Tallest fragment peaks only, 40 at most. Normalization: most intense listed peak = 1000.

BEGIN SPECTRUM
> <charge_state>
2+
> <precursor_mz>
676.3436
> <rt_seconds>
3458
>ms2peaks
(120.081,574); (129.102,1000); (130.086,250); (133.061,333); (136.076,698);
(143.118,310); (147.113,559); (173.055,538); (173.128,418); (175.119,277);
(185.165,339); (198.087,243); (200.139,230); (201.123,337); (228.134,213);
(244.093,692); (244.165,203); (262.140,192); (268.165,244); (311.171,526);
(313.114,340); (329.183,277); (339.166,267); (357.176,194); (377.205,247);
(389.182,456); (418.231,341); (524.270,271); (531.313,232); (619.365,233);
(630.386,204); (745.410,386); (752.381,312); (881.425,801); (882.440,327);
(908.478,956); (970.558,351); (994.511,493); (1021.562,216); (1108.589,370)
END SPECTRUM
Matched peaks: y1 +K (147.113); y2 +D (262.140); y4 +GV (418.231); y5 +L (531.313); y6 +V (630.386); y7 +D (745.410); y8 +Y (908.478); y9 +L (1021.562); y10 +S (1108.589); b2 +DG (173.055); b3 +A (244.093); y1-H2O (129.102); y1-NH3 (130.086); b4-H2O (313.114); int(GASL) (329.183); imm. Y (136.076)
Peptide candidates:
- DGASLYDVLGVDK: very strong
Modified residues: none | Matched intensity: 47%

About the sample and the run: The digestion used trypsin. These are HCD spectra.